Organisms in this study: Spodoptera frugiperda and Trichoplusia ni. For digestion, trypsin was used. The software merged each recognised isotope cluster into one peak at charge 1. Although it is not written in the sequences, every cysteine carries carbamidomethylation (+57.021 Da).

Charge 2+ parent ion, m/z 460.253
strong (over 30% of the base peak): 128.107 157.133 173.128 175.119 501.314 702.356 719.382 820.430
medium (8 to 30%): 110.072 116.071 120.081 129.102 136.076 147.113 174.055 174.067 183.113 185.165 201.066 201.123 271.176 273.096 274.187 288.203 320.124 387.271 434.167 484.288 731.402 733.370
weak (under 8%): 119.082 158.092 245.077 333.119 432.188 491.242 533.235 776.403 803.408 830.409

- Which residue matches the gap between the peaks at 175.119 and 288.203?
  A gap of 113.084 fits leucine or isoleucine (L/I), residue mass 113.084.

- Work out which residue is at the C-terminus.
  Arginine (R).

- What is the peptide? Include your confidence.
  VTW(diox)NVIR (very likely, 90%)

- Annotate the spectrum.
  {"y1-NH3": 158.092, "a2": 173.128, "y1": 175.119, "b2-H2O": 183.113, "b2": 201.123, "y2-NH3": 271.176, "y2": 288.203, "TW(diox) internal": 320.124, "W(diox)N internal": 333.119, "y3": 387.271, "W(diox)NV internal": 432.188, "TW(diox)N internal": 434.167, "y4-NH3": 484.288, "y4": 501.314, "b4": 533.235, "y5-NH3": 702.356, "y5": 719.382, "y6-NH3": 803.408, "y6": 820.430}

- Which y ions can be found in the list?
  y1, y2, y3, y4, y5 and y6.

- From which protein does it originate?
  H(+)-transporting two-sector ATPase (LOC118267501, A0A9R0D243, Spodoptera frugiperda), residues 564 to 570 (not unique: other genes encoding it, 2).

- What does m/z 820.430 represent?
  m/z 820.430 is labelled y6, which refers to the last 6 residues (TWNVIR), charge 1+.

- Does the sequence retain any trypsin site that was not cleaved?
  None were missed.